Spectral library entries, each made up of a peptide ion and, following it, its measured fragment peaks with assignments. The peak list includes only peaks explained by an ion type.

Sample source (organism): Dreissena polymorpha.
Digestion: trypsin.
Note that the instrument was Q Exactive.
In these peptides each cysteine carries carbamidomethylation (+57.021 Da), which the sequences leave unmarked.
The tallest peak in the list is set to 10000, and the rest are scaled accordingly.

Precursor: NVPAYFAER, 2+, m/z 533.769
102.055,178 (E immonium)
112.087,241 (R-NH3 immonium)
120.081,699 (F immonium)
136.075,1466 (Y immonium)
141.102,4402 (int. PA-CO)
158.091,164 (y1-NH3)
169.097,5112 (int. PA)
175.118,2437 (y1)
186.123,10000 (a2)
214.119,1157 (b2)
287.136,161 (y2-NH3)
304.160,192 (y2)
332.161,1139 (int. PAY)
358.170,201 (y3-NH3)
375.197,630 (y3)
427.214,1796 (y7 2+)
505.237,133 (y4-NH3)
522.267,1953 (y4)
685.328,4175 (y5)
756.365,3540 (y6)
836.390,212 (y7-NH3)
853.418,8838 (y7)
Match confidence: secure, 99%

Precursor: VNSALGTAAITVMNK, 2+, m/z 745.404
129.102,10000 (y1-H2O)
130.087,1979 (y1-NH3)
147.113,3418 (y1)
197.092,846 (b2-NH3)
214.119,2827 (b2)
242.150,558 (int. ALG)
261.156,1713 (y2)
273.119,2242 (int. NSA)
283.140,3484 (b3-H2O)
301.151,2211 (b3)
354.178,1658 (b4-H2O)
355.162,905 (b4-NH3)
372.183,933 (b4)
392.198,2023 (y3)
491.264,1354 (y4)
592.314,1924 (y5)
705.394,1310 (y6)
776.428,1240 (y7)
847.465,1302 (y8)
948.503,1031 (y9)
1005.546,4141 (y10)
1118.621,2124 (y11)
Match confidence: secure, 99%

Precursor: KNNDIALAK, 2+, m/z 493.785
84.081,10000 (K-NH3 immonium)
86.097,2019 (L/I immonium)
87.056,227 (N immonium)
101.108,914 (a1)
129.102,6953 (y1-H2O)
130.086,1959 (y1-NH3)
147.113,2573 (y1)
200.140,326 (y2-H2O)
201.123,267 (y2-NH3)
218.149,1711 (y2)
226.118,662 (b2-NH3)
243.145,258 (b2)
331.235,513 (y3)
343.160,219 (int. NDI)
344.120,169 (int. NND)
402.271,650 (y4)
455.187,225 (b4-NH3)
472.216,209 (b4)
485.271,561 (parent-NH3 2+)
585.296,229 (b5)
656.337,597 (b6)
744.419,1002 (y7)
858.473,1031 (y8)
Match confidence: secure, 99%